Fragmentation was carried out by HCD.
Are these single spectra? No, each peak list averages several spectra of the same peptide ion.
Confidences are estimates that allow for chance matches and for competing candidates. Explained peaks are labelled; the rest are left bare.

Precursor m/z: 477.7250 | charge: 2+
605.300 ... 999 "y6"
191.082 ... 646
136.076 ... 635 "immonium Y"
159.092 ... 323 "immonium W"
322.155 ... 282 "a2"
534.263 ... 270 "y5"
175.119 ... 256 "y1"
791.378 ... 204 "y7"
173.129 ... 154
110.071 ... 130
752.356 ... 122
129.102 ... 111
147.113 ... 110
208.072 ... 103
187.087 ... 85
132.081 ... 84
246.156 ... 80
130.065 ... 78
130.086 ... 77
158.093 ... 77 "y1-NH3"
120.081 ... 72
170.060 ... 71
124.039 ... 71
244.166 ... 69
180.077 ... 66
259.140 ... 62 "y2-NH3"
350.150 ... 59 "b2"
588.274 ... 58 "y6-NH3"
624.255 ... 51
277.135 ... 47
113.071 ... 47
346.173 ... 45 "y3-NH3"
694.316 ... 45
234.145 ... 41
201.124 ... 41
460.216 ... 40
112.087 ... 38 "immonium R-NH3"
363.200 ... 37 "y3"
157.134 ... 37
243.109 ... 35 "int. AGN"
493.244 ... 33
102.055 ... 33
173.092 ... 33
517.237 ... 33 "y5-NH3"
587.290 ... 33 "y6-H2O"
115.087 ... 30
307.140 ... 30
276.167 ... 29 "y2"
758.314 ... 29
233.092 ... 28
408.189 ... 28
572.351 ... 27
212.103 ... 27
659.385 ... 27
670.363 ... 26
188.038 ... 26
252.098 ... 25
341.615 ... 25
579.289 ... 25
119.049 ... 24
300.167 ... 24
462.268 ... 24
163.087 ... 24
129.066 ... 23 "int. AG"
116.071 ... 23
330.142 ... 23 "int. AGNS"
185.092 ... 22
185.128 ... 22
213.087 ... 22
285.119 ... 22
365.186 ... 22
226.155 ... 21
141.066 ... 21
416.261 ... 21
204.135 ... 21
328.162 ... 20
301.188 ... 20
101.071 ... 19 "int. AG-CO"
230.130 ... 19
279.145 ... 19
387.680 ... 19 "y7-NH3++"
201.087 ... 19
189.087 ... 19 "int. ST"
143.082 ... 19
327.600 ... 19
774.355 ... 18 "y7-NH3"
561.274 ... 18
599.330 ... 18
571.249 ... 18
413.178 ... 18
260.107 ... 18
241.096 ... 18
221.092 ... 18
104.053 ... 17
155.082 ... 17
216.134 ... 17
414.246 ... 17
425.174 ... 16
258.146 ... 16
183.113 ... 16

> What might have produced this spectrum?
1. YWAGNSTR 99%

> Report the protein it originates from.
5-methyltetrahydropteroyltriglutamate--homocysteine methyltransferase (metE, P25665), residues 26 to 33.

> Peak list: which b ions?
b2.

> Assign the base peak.
That peak, m/z 605.300, is y6: the last 6 residues (AGNSTR), charge 1+.

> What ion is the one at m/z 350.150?
m/z 350.150 is due to b2, that is, the first 2 residues (YW), charge 1+.